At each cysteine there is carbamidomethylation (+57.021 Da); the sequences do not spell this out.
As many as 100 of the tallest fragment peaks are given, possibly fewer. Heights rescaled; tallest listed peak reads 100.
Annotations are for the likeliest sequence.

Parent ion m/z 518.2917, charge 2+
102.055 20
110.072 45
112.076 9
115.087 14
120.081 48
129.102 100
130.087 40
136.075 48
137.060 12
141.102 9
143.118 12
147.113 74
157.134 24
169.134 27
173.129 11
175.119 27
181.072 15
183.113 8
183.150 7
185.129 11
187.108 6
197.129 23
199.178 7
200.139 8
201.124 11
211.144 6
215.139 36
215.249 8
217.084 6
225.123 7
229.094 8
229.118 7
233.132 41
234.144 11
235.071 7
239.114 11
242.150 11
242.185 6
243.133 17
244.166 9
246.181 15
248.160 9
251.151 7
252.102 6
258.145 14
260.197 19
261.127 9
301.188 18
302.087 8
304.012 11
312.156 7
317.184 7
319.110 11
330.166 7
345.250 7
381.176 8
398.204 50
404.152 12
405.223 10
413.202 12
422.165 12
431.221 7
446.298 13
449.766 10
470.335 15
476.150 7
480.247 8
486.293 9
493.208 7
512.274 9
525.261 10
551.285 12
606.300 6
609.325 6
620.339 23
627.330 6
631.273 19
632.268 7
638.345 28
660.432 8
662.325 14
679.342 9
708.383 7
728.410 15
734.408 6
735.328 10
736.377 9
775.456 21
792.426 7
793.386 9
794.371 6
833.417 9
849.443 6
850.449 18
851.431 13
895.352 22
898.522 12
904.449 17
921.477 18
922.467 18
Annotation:
* 129.102 = y1-H2O+
* 147.113 = y1+
* 233.132 = a2+
* 130.087 = y1-NH3+
* 215.139 = y4-NH3++
* 197.129 = b2-CH4SO+
* 775.456 = y7+
* 246.181 = y2+
* 446.298 = y4+
* 413.202 = b4-CH4SO+
* 486.293 = precursor-CH4SO++
* 261.127 = b2+
* 660.432 = y6+
* 312.156 = b3-CH4SO+
* 345.250 = y3+
Leading candidate: M(+15.99)LDTITVVK
ID confidence: confident
Modified residues: oxidation on M1; Chemical formula: C45H82N10O15S; Precursor error: +0.6 ppm; Share of listed intensity explained: 27%; Bond coverage: 6 of 8; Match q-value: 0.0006

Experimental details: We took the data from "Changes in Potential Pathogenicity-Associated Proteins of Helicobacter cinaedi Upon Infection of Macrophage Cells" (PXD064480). Derived from Helicobacter cinaedi CCUG 18818 = ATCC BAA-847. The proteins had been digested by trypsin. Run on Q Exactive HF.